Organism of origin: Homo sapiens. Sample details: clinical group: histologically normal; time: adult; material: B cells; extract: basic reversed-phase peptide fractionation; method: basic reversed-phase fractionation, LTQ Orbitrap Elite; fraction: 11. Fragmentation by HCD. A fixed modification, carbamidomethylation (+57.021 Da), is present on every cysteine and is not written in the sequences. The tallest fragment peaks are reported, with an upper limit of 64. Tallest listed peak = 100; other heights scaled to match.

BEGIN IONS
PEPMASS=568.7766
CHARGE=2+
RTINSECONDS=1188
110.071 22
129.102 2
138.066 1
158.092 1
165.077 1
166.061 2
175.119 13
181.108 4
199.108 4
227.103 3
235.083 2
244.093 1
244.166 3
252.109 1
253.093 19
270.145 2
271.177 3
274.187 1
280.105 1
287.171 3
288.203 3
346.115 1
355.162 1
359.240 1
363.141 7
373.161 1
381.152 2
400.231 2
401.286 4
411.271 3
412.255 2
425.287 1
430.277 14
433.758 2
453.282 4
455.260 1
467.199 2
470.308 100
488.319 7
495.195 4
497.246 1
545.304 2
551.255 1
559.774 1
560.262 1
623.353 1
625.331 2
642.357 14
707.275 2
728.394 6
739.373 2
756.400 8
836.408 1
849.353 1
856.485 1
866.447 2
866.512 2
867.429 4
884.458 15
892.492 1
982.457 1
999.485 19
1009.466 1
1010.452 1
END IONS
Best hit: HDQNPDAALR
Est. probability: 0.99
Modifications: none
Formula: C46H73N17O17
Mass error: +1.4 ppm
Bond coverage: 9 of 9
Species: Homo sapiens
Neutral mass: 1135.539 Da
Explained peaks: immonium H (110.071), y_9 (999.485), b_2 (253.093), y_8 (884.458), y_4 (430.277), y_6 (642.357), y_1 (175.119), y_7 (756.400), b_3-18 (363.141), b_4 (495.195), y_8-17 (867.429), y_2-17 (271.177), y_2 (288.203), b_3 (381.152), b_2-18 (235.083), b_6 (707.275), a_4 (467.199), y_7-17 (739.373), y_8-18 (866.447), y_5 (545.304), y_6-17 (625.331), prec-17^2 (560.262), y_1-17 (158.092), PDAA internal (355.162), y_9-17 (982.457), prec-18^2 (559.774), DQ internal (244.093), b_8 (849.353), y_3 (359.240)